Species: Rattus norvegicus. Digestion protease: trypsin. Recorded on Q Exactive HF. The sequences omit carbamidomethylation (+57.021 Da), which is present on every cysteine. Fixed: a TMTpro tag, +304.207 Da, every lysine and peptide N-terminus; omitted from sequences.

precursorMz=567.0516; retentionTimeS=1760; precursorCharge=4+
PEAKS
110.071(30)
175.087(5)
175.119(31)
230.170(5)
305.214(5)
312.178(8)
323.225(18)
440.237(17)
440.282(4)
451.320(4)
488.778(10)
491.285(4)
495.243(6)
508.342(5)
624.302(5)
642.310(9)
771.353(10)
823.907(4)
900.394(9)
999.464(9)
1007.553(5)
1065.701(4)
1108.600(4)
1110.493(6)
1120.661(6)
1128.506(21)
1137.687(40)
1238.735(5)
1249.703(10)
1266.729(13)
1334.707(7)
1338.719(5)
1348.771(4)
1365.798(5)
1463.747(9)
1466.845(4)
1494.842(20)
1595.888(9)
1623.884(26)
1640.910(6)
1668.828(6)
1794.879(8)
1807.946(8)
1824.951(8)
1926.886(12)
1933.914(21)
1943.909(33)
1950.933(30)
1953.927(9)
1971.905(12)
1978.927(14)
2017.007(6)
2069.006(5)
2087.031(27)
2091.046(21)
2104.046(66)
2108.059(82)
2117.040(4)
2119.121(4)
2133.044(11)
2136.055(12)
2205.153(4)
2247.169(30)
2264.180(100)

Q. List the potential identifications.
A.
#1 RKEDEVEEW[Oxidation]QHR [probable]

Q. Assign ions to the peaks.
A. {"110.07": "immonium H", "175.12": "y(1)+", "305.21": "intact tag", "312.18": "y(2)+", "440.24": "y(3)+", "624.30": "y(4)-H2O+", "642.31": "y(4)+", "771.35": "y(5)+", "900.39": "y(6)+", "999.46": "y(7)+", "1110.49": "y(8)-H2O+", "1120.66": "b(4)-NH3+", "1128.51": "y(8)+", "1137.69": "b(4)+", "1238.74": "a(5)+", "1249.70": "b(5)-NH3+", "1266.73": "b(5)+", "1348.77": "b(6)-NH3+", "1365.80": "b(6)+", "1466.85": "a(7)+", "1494.84": "b(7)+", "1595.89": "a(8)+", "1623.88": "b(8)+", "1807.95": "b(9)-H2O+"}

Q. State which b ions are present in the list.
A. b4, b5, b6, b7 and b8.

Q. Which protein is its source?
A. Ezrin (Ezr, P31977), residues 437 to 448.

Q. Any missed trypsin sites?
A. No cut occurred after R1 and K2, so the count is 2.